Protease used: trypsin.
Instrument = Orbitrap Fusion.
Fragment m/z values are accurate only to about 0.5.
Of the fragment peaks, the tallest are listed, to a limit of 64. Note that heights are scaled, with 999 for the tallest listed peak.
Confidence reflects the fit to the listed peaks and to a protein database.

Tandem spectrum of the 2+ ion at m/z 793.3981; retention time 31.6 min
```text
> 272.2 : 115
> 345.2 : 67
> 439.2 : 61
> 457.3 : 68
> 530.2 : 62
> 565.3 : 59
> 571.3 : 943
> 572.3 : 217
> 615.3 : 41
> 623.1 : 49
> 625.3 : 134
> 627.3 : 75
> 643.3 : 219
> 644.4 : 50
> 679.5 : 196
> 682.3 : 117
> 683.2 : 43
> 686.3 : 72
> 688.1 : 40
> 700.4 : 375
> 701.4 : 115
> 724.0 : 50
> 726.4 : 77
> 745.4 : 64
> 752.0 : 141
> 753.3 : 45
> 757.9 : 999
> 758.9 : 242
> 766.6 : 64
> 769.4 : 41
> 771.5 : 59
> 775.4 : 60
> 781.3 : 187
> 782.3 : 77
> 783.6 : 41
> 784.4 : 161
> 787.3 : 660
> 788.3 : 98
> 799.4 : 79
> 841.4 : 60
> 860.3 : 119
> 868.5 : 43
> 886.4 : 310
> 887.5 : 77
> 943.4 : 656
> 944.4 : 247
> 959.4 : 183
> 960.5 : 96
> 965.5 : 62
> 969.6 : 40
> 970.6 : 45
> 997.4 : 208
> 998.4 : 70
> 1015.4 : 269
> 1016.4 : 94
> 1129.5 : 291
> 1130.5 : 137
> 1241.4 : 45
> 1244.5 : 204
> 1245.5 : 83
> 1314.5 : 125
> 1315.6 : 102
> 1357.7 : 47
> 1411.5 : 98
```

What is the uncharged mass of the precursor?
1584.782 Da [(m/z − 1.00728) × 2].

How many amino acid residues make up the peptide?
It has 14 residues.

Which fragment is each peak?
345.2 (y3) | 439.2 (b4-H2O) | 565.3 (y10++) | 571.3 (y5) | 572.3 (y5 M+1) | 615.3 (a5) | 625.3 (b5-H2O) | 643.3 (b5) | 644.4 (b5 M+1) | 679.5 (y12++) | 682.3 (b6-H2O or y6-H2O) | 700.4 (y6 or b6) | 769.4 (y7-H2O) | 781.3 (b7-H2O) | 782.3 (b7-H2O M+1) | 784.4 (precursor-H2O++) | 787.3 (y7) | 788.3 (y7 M+1) | 799.4 (b7) | 886.4 (y8) | 887.5 (y8 M+1) | 943.4 (y9) | 944.4 (y9 M+1) | 997.4 (b9-H2O) | 1015.4 (b9) | 1016.4 (b9 M+1) | 1129.5 (y10) | 1130.5 (y10 M+1) | 1241.4 (b11) | 1244.5 (y11) | 1245.5 (y11 M+1) | 1357.7 (y12) | 1411.5 (b13)

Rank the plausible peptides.
EVIDWGVSEPEGIR
Estimated probability: 0.99

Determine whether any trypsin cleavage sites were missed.
The peptide contains none.